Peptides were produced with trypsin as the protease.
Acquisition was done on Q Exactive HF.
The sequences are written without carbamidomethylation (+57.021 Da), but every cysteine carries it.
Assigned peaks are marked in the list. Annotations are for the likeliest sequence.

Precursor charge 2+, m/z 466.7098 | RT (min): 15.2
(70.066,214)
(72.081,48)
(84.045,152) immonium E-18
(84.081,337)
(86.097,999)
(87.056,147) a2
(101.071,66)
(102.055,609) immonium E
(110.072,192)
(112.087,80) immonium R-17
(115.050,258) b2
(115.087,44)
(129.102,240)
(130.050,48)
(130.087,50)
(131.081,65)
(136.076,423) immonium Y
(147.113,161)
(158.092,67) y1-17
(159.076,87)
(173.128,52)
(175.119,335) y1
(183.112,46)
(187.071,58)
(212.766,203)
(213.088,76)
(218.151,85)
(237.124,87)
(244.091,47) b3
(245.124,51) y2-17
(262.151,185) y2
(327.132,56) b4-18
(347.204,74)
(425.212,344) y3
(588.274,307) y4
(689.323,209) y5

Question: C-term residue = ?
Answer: Arginine [R].

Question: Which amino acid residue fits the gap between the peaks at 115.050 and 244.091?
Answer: The interval measures 129.041 and matches glutamate (E), residue mass 129.043.

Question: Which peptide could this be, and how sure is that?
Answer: GGETYYSR
Est. probability: 99%

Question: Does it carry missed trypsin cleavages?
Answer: No site was missed.

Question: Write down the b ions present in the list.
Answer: b2 and b3.

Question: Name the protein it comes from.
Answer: Predicted 5' DNA nuclease, flap endonuclease-1-like, helix-3-turn-helix (H3TH) domain (SAMN04488557_1036, A0A1I7N1R6, Hyphomicrobium facile), residues 372 to 379 (shared; other genes: 1).